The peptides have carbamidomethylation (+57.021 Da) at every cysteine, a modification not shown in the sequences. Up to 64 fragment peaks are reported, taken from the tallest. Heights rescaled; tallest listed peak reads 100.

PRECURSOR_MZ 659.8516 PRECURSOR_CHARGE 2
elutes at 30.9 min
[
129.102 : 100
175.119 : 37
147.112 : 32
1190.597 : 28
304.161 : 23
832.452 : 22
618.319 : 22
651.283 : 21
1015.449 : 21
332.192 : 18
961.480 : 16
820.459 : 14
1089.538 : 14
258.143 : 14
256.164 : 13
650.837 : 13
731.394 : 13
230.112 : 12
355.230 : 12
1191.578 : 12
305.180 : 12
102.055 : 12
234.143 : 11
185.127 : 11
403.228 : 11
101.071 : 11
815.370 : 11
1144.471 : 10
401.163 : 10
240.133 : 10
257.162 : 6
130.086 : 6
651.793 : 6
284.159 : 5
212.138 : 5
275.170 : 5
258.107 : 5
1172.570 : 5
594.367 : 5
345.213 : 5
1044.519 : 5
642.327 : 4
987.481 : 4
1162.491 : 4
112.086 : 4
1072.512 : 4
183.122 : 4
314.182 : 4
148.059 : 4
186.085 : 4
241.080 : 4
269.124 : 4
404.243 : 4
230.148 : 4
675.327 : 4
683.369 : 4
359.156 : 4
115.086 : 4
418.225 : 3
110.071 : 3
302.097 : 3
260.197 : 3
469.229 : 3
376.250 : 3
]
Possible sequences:
  KTQETLSQAGQK (99%)
Mods: none
Chemical formula: C54H95N17O21
Calculated mass: 1317.6888 Da
Precursor error: -0.1 ppm
Matched intensity: 53%
Bond coverage: 10 of 11
Order not shown by the fragments: S7-Q8
Annotated peaks:
[
129.102 : 100 "y1-H2O"
175.119 : 37 "?"
147.112 : 32 "y1"
1190.597 : 28 "y11"
304.161 : 23 "?"
832.452 : 22 "y8"
618.319 : 22 "y6"
651.283 : 21 "?"
1015.449 : 21 "?"
332.192 : 18 "y3"
961.480 : 16 "y9"
820.459 : 14 "?"
1089.538 : 14 "y10"
258.143 : 14 "y2-NH3"
256.164 : 13 "?"
650.837 : 13 "precursor-H2O(2+)"
731.394 : 13 "y7"
230.112 : 12 "?"
355.230 : 12 "?"
1191.578 : 12 "?"
305.180 : 12 "?"
102.055 : 12 "Imm-E"
234.143 : 11 "?"
185.127 : 11 "?"
403.228 : 11 "y4"
101.071 : 11 "Imm-Q"
815.370 : 11 "?"
1144.471 : 10 "?"
401.163 : 10 "?"
240.133 : 10 "?"
257.162 : 6 "?"
130.086 : 6 "y1-NH3"
651.793 : 6 "?"
284.159 : 5 "?"
212.138 : 5 "b2-H2O"
275.170 : 5 "y2"
258.107 : 5 "?"
1172.570 : 5 "b11"
594.367 : 5 "?"
345.213 : 5 "?"
1044.519 : 5 "b10"
642.327 : 4 "?"
987.481 : 4 "?"
1162.491 : 4 "?"
112.086 : 4 "?"
1072.512 : 4 "y10-NH3"
183.122 : 4 "?"
314.182 : 4 "y3-H2O"
148.059 : 4 "?"
186.085 : 4 "?"
241.080 : 4 "?"
269.124 : 4 "?"
404.243 : 4 "?"
230.148 : 4 "b2"
675.327 : 4 "?"
683.369 : 4 "b6-H2O"
359.156 : 4 "int(TQE)"
115.086 : 4 "?"
418.225 : 3 "?"
110.071 : 3 "?"
302.097 : 3 "?"
260.197 : 3 "?"
469.229 : 3 "b4-H2O"
376.250 : 3 "?"
]

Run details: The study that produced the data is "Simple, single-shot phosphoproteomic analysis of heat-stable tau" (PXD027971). Organisms in this study: Macaca mulatta and Rattus norvegicus. The sample: material: dorsolateral prefrontal cortex; time: 19.5 years of age; age group: aged, low tau phosphorylation; extract: heat-stable fraction, total lysate (unenriched). The proteins had been digested by trypsin. MS instrument: Q Exactive.